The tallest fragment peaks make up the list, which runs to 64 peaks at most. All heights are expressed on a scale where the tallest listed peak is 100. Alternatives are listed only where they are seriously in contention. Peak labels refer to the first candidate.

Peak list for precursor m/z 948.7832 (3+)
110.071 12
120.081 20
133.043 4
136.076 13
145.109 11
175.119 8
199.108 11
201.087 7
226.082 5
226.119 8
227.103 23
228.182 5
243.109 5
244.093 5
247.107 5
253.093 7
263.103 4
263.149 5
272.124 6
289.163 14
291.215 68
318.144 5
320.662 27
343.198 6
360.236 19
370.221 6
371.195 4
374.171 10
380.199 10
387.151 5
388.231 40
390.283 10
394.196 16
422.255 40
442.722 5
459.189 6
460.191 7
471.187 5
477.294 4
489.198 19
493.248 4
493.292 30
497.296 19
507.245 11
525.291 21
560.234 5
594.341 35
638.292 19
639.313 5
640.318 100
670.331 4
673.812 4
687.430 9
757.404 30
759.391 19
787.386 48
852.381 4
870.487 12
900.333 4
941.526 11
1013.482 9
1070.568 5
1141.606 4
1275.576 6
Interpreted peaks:
| m/z | ion |
|---|---|
| 110.071 | imm(H) |
| 120.081 | imm(F) |
| 136.076 | imm(Y) |
| 145.109 | cleaved tag |
| 199.108 | int PE-CO |
| 201.087 | int AE |
| 227.103 | int PE |
| 243.109 | int NQ |
| 244.093 | int QD |
| 253.093 | int HD |
| 263.103 | int DF |
| 263.149 | b4²⁺ |
| 272.124 | int AEA |
| 289.163 | b2 |
| 291.215 | y1 |
| 320.662 | b5²⁺ |
| 360.236 | a3 |
| 370.221 | b3-H2O |
| 374.171 | int FPE |
| 387.151 | int DAEA |
| 388.231 | b3 |
| 394.196 | b6²⁺ |
| 422.255 | y2 |
| 442.722 | b7²⁺ |
| 489.198 | int DFPE |
| 493.292 | y3 |
| 497.296 | a4 |
| 507.245 | b8²⁺ |
| 525.291 | b4 |
| 560.234 | int PEFDA |
| 594.341 | y4 |
| 638.292 | b10²⁺ |
| 640.318 | b5 |
| 673.812 | b11²⁺ |
| 757.404 | y5 |
| 759.391 | a6 |
| 787.386 | b6 |
| 852.381 | b14²⁺ |
| 870.487 | y6 |
| 941.526 | y7 |
| 1013.482 | b8 |
| 1070.568 | y8 |
| 1141.606 | y9 |
| 1275.576 | b10 |
Peptide candidates:
* [+144.1021]-GSVHDFPEFDANQDAEALYTAMK[+144.1021]: firm
Chemical formula: C120[13C]6H186N30[15N]2O41S
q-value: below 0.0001
Measured neutral mass: 2843.328 Da
Order not shown by the fragments: G1-S2, F9-D10, N12-D14

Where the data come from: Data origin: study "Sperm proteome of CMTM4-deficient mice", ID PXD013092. Source organism: Mus musculus. Sample conditions: material: sperm; itraq mix: Cmtm4 knockout and wild type. Enzyme: trypsin. The instrument was Q Exactive.